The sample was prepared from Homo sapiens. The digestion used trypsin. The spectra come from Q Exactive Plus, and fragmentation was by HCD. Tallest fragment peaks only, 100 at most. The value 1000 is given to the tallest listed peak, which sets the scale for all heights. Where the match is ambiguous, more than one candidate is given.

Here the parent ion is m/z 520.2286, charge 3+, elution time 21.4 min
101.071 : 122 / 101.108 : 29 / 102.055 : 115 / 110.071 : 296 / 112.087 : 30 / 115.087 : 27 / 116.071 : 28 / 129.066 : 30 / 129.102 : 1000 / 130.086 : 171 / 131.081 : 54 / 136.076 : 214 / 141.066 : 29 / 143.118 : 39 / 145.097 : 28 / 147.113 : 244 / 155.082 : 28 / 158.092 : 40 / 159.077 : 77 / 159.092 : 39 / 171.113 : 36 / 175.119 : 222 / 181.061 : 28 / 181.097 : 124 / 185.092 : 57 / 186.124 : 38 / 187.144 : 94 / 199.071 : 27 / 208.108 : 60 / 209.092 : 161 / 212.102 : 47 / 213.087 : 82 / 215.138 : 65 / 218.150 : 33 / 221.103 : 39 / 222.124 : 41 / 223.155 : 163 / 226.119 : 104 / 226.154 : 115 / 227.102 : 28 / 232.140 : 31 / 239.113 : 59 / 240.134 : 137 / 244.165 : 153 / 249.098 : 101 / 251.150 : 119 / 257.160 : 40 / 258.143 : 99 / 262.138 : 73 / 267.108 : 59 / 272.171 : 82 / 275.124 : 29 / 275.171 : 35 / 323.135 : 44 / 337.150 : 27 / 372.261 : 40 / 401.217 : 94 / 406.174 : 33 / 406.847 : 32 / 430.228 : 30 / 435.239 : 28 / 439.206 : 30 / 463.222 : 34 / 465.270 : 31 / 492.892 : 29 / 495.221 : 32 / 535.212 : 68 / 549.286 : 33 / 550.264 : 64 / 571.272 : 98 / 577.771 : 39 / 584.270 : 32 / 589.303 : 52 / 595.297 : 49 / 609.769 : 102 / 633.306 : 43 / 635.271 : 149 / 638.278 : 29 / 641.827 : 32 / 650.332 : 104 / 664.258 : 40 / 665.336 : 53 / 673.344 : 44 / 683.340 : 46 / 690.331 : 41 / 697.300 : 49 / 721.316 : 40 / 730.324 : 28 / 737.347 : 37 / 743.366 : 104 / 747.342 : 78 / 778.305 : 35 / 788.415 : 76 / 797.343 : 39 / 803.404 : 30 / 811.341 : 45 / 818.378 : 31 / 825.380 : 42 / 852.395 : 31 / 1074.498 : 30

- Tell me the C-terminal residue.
  K (lysine).

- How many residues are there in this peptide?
  It has 13 residues.

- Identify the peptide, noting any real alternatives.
  1. QPDPDENKPM[Oxidation]EDK 99%

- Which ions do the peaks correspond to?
  a1 = 101.07, immonium K = 101.11, immonium E = 102.06, y1-18 = 129.10, y1-17 = 130.09, y1 = 147.11, b2-18 = 208.11, b2-17 = 209.09, b2 = 226.12, y2 = 262.14, b3-18 = 323.14, y10^3 = 406.85, y7^2 = 439.21, y8-17^2 = 495.22, b5-18 = 535.21, y5-64 = 571.27, y10-64^2 = 577.77, y10^2 = 609.77, y5 = 635.27, b6-18 = 664.26, b7-18 = 778.31